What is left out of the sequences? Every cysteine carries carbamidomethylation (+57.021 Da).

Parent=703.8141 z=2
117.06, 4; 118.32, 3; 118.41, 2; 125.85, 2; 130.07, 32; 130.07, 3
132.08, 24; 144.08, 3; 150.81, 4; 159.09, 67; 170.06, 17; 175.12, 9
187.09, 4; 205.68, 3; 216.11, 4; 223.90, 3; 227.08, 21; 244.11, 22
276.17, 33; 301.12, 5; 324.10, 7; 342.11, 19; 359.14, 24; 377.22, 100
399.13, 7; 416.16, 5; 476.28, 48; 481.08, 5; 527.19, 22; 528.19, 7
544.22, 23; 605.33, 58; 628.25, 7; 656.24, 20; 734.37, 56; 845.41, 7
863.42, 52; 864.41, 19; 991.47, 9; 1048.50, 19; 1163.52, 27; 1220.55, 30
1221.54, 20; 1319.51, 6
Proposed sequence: WGDGQEEQ[Deamidated]VTTR
Reliability: firm, 99%
Mods: deamidation on Q8; Formula: C58H87N17O24; Bonds covered: 11 of 11; Protein: Short transient receptor potential channel 5 (TRPC5, Q9UL62); Position in protein: 961-972; Observed mass: 1405.614 Da
Explained peaks: 377.22 = y3, 159.09 = Imm-W, 605.33 = y5, 734.37 = y6, 863.42 = y7, 476.28 = y4, 276.17 = y2, 1220.55 = y11, 1163.52 = y10, 359.14 = b3, 544.22 = b5, 244.11 = b2, 527.19 = b5-17, 656.24 = b6-17, 1048.50 = y9, 991.47 = y8, 175.12 = y1, 845.41 = y7-18, 416.16 = b4, 301.12 = int(DGQ), 216.11 = a2

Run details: The sample was taken from Homo sapiens. Digestion protease: trypsin. Precursors were fragmented using HCD.